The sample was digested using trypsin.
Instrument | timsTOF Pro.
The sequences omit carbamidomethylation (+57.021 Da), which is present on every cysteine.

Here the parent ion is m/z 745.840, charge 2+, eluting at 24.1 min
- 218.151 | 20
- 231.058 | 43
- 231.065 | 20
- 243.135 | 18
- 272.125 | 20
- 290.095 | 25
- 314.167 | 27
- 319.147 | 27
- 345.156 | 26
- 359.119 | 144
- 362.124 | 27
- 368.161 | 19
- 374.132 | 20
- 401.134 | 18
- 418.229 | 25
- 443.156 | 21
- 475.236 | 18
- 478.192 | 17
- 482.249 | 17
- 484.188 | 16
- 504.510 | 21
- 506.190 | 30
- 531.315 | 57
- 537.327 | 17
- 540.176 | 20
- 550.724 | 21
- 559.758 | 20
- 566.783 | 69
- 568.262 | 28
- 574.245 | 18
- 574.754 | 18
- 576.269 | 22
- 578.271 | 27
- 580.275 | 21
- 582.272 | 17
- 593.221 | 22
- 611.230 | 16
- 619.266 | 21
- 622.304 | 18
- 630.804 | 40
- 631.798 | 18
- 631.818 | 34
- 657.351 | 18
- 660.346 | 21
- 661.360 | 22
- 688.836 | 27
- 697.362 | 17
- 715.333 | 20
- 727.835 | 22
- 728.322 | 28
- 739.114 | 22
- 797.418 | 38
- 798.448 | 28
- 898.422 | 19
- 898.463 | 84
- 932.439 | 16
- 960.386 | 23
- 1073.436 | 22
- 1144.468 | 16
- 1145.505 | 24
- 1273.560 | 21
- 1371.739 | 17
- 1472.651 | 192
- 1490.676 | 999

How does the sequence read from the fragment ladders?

The precursor at m/z 745.840 with charge 2+ has a neutral mass of 1489.665 Da.

y-ion ladder, read starting at the C-terminus, from H2O plus a proton (19.018):
y2 218.151: +199.133 = a gap, perhaps A + K
y4 418.229: +200.078 = a gap, perhaps A + E
y5 531.315: +113.086 = L/I
y6 660.346: +129.031 = E
y7 797.418: +137.072 = H
y8 898.463: +101.045 = T
Spacing between the final y ion and MH+: 592.21 = a gap that this step does not resolve

Take a proton (1.007) as the start and read the b series from the N-terminus:
b2 231.058: +230.051 = a gap consistent with D + D
b3 359.119: +128.061 = Q
b4 506.190: +147.071 = F
b5 593.221: +87.031 = S
b(n) 960.386: +367.165 = a gap that this step does not resolve

What the steps support is <gap 230.051>QFSTHEL<gap 200.078><gap 199.133>; they leave the rest open. L stands for leucine or isoleucine, which have the same mass.

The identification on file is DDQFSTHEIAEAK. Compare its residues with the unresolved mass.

230.051 = DD (calculated 230.054)
200.078 = AE (calculated 200.080)
199.133 = AK (calculated 199.132)
The whole peptide comes to 1489.669 Da, against 1489.665 measured.

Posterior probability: 99%
Peak assignments: 218.151 (y2), 231.058 (b2), 272.125 (int AEA), 359.119 (b3), 418.229 (y4), 478.192 (a4), 506.190 (b4), 531.315 (y5), 566.783 (y10++), 593.221 (b5), 622.304 (y11-NH3++), 630.804 (y11++), 660.346 (y6), 797.418 (y7), 898.463 (y8), 960.386 (b8), 1073.436 (b9), 1490.676 (p)